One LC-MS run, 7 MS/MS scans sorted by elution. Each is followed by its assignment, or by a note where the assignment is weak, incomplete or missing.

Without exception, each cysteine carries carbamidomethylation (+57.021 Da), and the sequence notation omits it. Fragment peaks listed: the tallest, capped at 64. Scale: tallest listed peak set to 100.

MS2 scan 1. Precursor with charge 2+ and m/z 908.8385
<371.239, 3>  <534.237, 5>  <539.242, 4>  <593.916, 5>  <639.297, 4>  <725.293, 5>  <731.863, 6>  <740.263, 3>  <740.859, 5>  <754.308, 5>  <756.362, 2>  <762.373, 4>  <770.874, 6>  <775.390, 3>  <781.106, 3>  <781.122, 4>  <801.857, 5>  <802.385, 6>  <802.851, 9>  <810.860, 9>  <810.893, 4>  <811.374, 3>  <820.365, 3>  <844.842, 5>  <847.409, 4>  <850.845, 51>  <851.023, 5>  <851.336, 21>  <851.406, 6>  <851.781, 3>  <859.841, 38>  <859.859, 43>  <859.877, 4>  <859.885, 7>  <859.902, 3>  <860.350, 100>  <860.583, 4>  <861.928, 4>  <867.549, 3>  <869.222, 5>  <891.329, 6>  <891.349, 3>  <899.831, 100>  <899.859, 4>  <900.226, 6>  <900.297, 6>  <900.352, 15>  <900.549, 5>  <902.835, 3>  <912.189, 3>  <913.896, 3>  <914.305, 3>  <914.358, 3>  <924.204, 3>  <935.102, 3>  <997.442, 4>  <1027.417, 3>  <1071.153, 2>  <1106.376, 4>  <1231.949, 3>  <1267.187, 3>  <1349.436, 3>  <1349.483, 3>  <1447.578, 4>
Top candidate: EAS[Phospho]RESS[Phospho]RDTS[Phospho]PVR
Confidence in the match: very weak
Alternatives: EAS[Phospho]RES[Phospho]SRDTS[Phospho]PVR (very weak)
The site of the modification is ambiguous.
Fragment annotation for the first candidate: 371.24 is y3, 639.30 is y5, 725.29 is y11^2, 740.26 is b6, 754.31 is y6, 859.84 is prec-H3PO4^2, 899.83 is prec-H2O^2

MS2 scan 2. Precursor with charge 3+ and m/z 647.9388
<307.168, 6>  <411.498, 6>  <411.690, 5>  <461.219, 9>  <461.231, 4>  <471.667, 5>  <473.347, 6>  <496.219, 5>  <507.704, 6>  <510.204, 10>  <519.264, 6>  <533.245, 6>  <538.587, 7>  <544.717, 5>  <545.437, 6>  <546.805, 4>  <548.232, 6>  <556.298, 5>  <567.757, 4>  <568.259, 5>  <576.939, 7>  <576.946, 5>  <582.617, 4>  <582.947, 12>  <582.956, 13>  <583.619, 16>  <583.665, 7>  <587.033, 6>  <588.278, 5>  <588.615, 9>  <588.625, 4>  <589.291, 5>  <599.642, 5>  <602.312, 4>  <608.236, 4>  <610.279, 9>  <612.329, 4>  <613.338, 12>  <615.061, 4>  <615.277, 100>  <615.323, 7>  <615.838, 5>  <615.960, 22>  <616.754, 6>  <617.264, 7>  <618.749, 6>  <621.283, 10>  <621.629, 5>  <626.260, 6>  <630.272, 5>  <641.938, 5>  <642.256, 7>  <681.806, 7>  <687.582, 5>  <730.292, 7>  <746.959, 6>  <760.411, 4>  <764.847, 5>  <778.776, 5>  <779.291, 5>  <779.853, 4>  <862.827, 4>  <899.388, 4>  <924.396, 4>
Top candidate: RVS[Phospho]S[Phospho]SRSVSGS[Phospho]PEPAAK
Confidence in the match: very weak
Alternatives: RVSSS[Phospho]RS[Phospho]VSGS[Phospho]PEPAAK (very weak); RVSS[Phospho]S[Phospho]RSVSGS[Phospho]PEPAAK (very weak); RVSS[Phospho]SRS[Phospho]VSGS[Phospho]PEPAAK (very weak)
The site of the modification is ambiguous.
Fragment annotation for the first candidate: 411.69 is b7-H3PO4^2, 461.22 is b8-H3PO4^2, 510.20 is b8^2, 533.25 is b10-H3PO4^2, 544.72 is b9-H2O^2, 612.33 is y6, 615.28 is prec-H3PO4^3, 616.75 is b11-H3PO4^2, 641.94 is prec-H2O^3, 642.26 is prec-NH3^3, 778.78 is b13^2, 862.83 is b15^2

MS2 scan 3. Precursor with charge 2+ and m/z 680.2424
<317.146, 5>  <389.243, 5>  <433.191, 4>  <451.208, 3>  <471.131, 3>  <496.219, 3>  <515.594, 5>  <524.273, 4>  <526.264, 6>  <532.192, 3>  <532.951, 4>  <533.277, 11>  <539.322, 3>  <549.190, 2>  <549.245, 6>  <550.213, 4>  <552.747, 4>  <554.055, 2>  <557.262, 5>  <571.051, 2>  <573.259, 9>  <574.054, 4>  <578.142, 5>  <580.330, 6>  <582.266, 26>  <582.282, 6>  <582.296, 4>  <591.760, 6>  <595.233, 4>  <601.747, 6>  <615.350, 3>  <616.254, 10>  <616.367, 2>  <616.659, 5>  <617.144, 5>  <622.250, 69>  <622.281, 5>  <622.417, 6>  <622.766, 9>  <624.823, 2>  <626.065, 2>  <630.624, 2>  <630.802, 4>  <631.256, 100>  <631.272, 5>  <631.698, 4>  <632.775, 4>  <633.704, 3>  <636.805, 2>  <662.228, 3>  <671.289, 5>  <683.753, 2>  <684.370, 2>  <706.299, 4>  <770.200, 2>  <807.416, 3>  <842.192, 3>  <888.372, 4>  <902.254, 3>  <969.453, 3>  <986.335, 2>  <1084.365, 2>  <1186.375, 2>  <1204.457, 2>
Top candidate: S[Phospho]SRS[Phospho]S[Phospho]PELTR
Confidence in the match: very weak
Alternatives: SS[Phospho]RS[Phospho]S[Phospho]PELTR (very weak); S[Phospho]S[Phospho]RSS[Phospho]PELTR (very weak)
The site of the modification is ambiguous.
Fragment annotation for the first candidate: 389.24 is y3, 578.14 is b4, 615.35 is y5, 631.26 is prec-H3PO4^2, 684.37 is y6-H3PO4, 842.19 is b6, 986.34 is b8-H3PO4

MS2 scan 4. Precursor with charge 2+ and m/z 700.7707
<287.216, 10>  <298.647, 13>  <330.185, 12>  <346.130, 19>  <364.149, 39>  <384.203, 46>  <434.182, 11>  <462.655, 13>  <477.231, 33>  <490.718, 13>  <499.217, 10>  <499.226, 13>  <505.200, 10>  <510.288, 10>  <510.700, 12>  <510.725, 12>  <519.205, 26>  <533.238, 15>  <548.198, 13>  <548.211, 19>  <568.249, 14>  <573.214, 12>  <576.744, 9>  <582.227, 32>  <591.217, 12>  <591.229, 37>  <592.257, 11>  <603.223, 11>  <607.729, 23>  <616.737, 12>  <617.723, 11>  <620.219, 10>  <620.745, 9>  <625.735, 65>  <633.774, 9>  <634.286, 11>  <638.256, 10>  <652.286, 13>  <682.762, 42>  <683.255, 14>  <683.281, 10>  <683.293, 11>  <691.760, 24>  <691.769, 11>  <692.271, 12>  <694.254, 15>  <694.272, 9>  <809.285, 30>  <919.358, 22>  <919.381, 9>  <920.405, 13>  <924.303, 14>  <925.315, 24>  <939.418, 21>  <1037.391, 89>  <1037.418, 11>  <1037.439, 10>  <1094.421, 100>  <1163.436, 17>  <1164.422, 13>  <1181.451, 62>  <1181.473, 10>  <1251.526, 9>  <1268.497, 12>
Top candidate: RSAS[Phospho]PDDDLGSSN
Confidence in the match: moderate
Alternatives: RS[Phospho]ASPDDDLGSSN (very weak)
The site of the modification is ambiguous.
Fragment annotation for the first candidate: 298.65 is b6-H3PO4^2, 346.13 is y4-H2O, 364.15 is y4, 384.20 is b4-H3PO4, 462.66 is b8^2, 477.23 is y5, 519.21 is b9^2, 582.23 is b11-H2O^2, 591.23 is b11^2, 592.26 is y6, 625.74 is b12-H2O^2, 691.76 is prec-H2O^2, 694.25 is b6, 809.29 is b7, 919.36 is y9, 924.30 is b8, 939.42 is b9-H3PO4, 1037.39 is b9, 1094.42 is b10, 1163.44 is b11-H2O, 1164.42 is b11-NH3, 1181.45 is b11, 1268.50 is b12

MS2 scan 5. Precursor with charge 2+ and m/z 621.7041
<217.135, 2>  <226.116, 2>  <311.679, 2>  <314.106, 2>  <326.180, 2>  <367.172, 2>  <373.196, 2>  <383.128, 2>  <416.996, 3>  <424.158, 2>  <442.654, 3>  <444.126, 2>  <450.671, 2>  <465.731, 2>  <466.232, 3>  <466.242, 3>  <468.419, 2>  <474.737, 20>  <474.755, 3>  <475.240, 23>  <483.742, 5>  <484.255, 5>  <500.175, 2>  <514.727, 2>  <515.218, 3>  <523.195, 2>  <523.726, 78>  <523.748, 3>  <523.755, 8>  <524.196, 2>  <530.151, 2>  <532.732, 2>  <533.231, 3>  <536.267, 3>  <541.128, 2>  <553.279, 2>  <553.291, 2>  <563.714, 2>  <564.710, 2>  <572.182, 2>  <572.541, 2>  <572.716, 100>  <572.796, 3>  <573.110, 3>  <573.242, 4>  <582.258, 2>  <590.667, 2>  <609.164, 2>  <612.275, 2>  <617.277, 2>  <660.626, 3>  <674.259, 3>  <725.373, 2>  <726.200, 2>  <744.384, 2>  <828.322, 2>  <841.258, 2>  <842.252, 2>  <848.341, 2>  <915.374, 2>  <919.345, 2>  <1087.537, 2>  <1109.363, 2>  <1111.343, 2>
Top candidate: RFS[Phospho]YS[Phospho]QS[Phospho]K
Confidence in the match: weak
Alternatives: RFS[Phospho]Y[Phospho]SQS[Phospho]K (very weak)
The site of the modification is ambiguous.
Fragment annotation for the first candidate: 314.11 is y2, 373.20 is b3-H3PO4, 424.16 is y3-H2O, 536.27 is b4-H3PO4, 572.72 is prec-H3PO4^2, 609.16 is y4, 674.26 is y5-H3PO4, 841.26 is y6-H3PO4

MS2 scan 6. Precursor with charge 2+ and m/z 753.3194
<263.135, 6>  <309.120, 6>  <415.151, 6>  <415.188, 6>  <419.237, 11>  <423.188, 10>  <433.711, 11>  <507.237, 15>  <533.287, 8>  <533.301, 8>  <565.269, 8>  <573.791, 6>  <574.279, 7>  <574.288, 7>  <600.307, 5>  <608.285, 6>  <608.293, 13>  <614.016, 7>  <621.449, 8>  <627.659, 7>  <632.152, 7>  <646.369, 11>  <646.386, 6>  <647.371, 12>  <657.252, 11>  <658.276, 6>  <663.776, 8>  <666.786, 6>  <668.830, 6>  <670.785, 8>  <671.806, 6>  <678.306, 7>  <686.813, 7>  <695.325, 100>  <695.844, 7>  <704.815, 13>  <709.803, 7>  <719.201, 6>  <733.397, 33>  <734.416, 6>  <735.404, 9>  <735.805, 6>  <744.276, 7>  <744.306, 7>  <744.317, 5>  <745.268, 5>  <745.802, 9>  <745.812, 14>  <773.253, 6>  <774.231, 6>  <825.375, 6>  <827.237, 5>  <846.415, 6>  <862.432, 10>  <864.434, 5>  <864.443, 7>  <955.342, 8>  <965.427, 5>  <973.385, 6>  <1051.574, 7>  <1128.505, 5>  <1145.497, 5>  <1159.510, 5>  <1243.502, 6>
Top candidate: SSSS[Phospho]SQESLNRPF
Confidence in the match: very weak
Alternatives: SSSSS[Phospho]QESLNRPF (very weak); SSS[Phospho]SSQESLNRPF (very weak); SS[Phospho]SSSQESLNRPF (very weak)
The site of the modification is ambiguous.
Fragment annotation for the first candidate: 263.14 is y2, 419.24 is y3, 533.29 is y4, 573.79 is y10-H3PO4^2, 574.29 is y10-H3PO4^2 isotope, 646.37 is y5, 670.79 is b12^2, 709.80 is y12^2, 733.40 is y6, 744.32 is prec-H2O^2, 862.43 is y7, 955.34 is b9-H2O, 1145.50 is b11-H3PO4, 1243.50 is b11

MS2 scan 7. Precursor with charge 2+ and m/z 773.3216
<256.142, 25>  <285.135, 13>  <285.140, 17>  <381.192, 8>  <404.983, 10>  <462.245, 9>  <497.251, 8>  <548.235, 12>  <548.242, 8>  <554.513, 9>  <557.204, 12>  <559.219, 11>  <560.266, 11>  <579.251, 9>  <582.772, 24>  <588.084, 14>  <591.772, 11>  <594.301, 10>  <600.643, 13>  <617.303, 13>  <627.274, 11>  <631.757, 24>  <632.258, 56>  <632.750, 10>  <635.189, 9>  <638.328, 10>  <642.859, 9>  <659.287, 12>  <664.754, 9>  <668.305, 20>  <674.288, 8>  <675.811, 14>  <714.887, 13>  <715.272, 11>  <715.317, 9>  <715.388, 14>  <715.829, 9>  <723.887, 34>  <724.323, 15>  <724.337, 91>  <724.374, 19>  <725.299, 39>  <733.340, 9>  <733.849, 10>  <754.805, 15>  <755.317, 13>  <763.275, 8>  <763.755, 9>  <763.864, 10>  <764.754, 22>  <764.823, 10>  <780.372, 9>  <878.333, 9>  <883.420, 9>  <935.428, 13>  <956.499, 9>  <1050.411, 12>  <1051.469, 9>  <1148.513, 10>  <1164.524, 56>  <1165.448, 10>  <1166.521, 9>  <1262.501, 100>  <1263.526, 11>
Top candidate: PWPDATYGTGSAS[Phospho]R
Confidence in the match: weak
Alternatives: PWPDATYGTGS[Phospho]ASR (very weak)
The site of the modification is ambiguous.
Fragment annotation for the first candidate: 256.14 is a2, 381.19 is b3, 548.24 is PDATY internal, 557.20 is y5, 582.77 is y12-H3PO4^2, 617.30 is y7-H3PO4, 631.76 is y12^2, 668.31 is b6, 675.81 is y13-H3PO4^2, 715.27 is y7, 724.34 is prec-H3PO4^2, 764.82 is prec-NH3^2, 780.37 is y8-H3PO4, 878.33 is y8, 1050.41 is y10, 1164.52 is y12-H3PO4, 1165.45 is y11, 1262.50 is y12

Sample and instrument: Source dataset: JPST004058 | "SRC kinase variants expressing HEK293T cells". The origin of the sample is Homo sapiens. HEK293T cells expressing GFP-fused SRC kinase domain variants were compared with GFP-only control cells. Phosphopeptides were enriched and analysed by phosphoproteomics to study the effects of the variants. Recorded for this sample: strain: HEK293T; material: cell lysate; extract: TiO2 phosphopeptide enrichment; genotype: GFP only (control). The sample was digested using trypsin.